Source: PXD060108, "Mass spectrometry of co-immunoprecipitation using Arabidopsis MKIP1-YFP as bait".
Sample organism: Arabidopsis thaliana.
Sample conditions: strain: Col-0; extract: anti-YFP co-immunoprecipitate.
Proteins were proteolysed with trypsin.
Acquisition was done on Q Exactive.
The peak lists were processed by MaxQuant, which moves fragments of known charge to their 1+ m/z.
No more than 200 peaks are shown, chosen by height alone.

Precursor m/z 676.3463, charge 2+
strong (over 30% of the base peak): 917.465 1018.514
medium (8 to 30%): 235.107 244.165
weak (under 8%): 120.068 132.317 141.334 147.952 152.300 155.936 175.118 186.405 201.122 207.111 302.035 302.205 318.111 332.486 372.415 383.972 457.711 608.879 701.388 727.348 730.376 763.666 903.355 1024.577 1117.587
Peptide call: FSVTSENLDLAR
Estimated probability: 90%
Modified residues: none
Calculated monoisotopic mass: 1350.6779 Da
Precursor error: +0.1 ppm
Explained intensity: 64%
Precursor neutral mass: 1350.678 Da
Residues the ladder does not order: F1-S2, S5-E6, N7-A11
Explained peaks:
y1: 175.118
y6: 701.388
y8: 917.465
y9: 1018.514
y10: 1117.587
b2: 235.107
a2: 207.111
int(VT): 201.122